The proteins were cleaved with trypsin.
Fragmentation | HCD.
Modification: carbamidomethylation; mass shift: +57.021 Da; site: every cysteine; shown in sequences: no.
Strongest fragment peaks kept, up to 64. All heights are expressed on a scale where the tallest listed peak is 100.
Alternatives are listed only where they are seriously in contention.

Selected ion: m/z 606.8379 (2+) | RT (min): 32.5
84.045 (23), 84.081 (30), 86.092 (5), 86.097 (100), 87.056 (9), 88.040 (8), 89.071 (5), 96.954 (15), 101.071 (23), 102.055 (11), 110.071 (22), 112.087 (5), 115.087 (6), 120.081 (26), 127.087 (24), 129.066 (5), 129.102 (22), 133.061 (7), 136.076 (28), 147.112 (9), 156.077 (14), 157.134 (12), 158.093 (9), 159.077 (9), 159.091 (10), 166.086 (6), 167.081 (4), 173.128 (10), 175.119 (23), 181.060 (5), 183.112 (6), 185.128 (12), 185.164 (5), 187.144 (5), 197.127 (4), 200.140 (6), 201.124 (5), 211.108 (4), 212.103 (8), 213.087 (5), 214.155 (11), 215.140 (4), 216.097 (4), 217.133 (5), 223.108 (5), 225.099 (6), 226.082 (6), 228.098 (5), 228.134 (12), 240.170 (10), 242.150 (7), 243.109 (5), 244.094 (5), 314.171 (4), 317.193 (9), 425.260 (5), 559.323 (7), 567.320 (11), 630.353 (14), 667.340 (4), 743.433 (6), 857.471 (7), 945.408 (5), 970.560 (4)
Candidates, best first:
- QNLNIALEAAR: very strong, 99%
Modified residues: none
Formula: C51H89N17O17
Calculated monoisotopic mass: 1211.6622 Da
Precursor error: -0.8 ppm
Matched intensity: 38%
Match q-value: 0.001
Observed mass: 1211.661 Da
Residues the ladder does not order: Q1-N2, L7-E8
Ion assignments:
84.045 23 Imm-E-H2O
84.081 30 ?
86.092 5 ?
86.097 100 Imm-L/I
87.056 9 Imm-N
88.040 8 ?
89.071 5 ?
96.954 15 ?
101.071 23 a1
102.055 11 Imm-E
110.071 22 ?
112.087 5 Imm-R-NH3
115.087 6 ?
120.081 26 ?
127.087 24 ?
129.066 5 ?
129.102 22 ?
133.061 7 ?
136.076 28 ?
147.112 9 ?
156.077 14 ?
157.134 12 ?
158.093 9 y1-NH3
159.077 9 ?
159.091 10 ?
166.086 6 ?
167.081 4 ?
173.128 10 ?
175.119 23 y1
181.060 5 ?
183.112 6 ?
185.128 12 ?
185.164 5 ?
187.144 5 ?
197.127 4 ?
200.140 6 ?
201.124 5 ?
211.108 4 ?
212.103 8 ?
213.087 5 ?
214.155 11 ?
215.140 4 ?
216.097 4 ?
217.133 5 ?
223.108 5 ?
225.099 6 b2-H2O
226.082 6 b2-NH3
228.098 5 ?
228.134 12 ?
240.170 10 ?
242.150 7 ?
243.109 5 b2
244.094 5 ?
314.171 4 int(ALE)
317.193 9 y3
425.260 5 ?
559.323 7 y5
567.320 11 ?
630.353 14 y6
667.340 4 ?
743.433 6 y7
857.471 7 y8
945.408 5 ?
970.560 4 y9